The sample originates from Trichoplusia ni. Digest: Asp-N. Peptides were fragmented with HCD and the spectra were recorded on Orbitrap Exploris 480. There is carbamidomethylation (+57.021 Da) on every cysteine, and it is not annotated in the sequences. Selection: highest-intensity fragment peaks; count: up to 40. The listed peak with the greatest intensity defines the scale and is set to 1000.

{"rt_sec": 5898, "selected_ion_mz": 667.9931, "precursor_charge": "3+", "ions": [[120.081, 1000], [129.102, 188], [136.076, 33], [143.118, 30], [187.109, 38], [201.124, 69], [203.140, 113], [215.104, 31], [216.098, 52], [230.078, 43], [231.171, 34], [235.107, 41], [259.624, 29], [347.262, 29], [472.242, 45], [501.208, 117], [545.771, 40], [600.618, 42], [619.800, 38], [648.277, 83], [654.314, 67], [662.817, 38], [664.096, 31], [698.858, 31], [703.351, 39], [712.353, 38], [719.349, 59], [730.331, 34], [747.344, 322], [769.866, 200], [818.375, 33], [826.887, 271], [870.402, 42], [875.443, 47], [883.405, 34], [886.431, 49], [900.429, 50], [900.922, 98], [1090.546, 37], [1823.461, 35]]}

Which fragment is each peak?
  203.140 y2 +LA
  501.208 b4
  648.277 b5 +F
  747.344 b6 +V
  875.443 b7 +K
  1090.546 b9 +TN
  545.771 b9^2
  662.817 b11^2 +FS
  712.353 b12^2 +V
  769.866 b13^2 +D
  826.887 b14^2 +N
  900.429 b15^2 +F
  619.800 y11-NH3^2
  654.314 b11-NH3^2
  703.351 b12-H2O^2
  818.375 b14-NH3^2
  719.349 a6
  187.109 internal-SV
  215.104 internal-VD
  216.098 internal-TN
  230.078 internal-ND
  235.107 internal-FS
  120.081 immonium F
  900.922 b15^2 M+1

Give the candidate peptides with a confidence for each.
1. DRNDFVKTNFSVDNFLA - 0.99

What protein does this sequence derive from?
Conserved oligomeric Golgi complex subunit 2 (LOC113498660, A0A7E5W2Q7), residues 20 to 36.

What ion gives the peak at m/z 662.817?
m/z 662.817 is assigned as b11^2, that is, the first 11 residues (DRNDFVKTNFS), charge 2+.

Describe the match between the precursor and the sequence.
The computed m/z is 667.9937; the error is therefore -0.9 ppm.

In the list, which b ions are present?
b4, b5, b6, b7, b9, b11, b12, b13, b14 and b15.